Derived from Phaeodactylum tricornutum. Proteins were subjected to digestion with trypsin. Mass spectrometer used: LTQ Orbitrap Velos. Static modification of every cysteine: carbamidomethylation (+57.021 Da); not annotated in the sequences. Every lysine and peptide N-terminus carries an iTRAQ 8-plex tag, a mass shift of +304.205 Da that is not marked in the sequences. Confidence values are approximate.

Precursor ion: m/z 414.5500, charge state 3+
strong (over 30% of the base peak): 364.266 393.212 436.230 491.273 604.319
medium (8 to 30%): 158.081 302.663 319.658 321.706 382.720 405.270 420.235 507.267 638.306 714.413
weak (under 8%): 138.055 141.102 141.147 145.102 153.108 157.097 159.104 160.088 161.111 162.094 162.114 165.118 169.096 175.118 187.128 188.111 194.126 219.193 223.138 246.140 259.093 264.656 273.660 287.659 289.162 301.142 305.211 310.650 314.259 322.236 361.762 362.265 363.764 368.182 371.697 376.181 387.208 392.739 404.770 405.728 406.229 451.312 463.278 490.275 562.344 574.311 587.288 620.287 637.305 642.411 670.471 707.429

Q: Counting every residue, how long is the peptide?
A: 9 amino acid residues.

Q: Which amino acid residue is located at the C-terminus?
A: Arginine, written R.

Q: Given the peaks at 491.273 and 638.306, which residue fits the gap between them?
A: Delta = 147.033; match: methionine (M) with oxidation (residue mass 147.035).

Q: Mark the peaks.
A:
mz,ion
175.118,y1
289.162,y3
436.230,y4
507.267,y5
604.319,y6
302.663,y6²⁺
376.181,y7²⁺
420.235,b1
491.273,b2
638.306,b3
587.288,y6-NH3
574.311,b3-CH4SO
463.278,a2
393.212,parent-CH4SO³⁺
141.102,internal PA-CO
169.096,internal PA
305.211,tag ion

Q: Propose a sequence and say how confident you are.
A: {"N(+0.98)AM(+15.99)PAFGGR": "confident, 99%"}

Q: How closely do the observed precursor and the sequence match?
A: Calc. m/z 414.5465, error +8.4 ppm.

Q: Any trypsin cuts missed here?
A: None were missed.

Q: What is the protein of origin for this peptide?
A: Cytochrome c-553 (pet J, Q8GTB5), residues 103 to 111; the same sequence is also encoded elsewhere (other genes: 1).

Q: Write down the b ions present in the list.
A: b1, b2 and b3.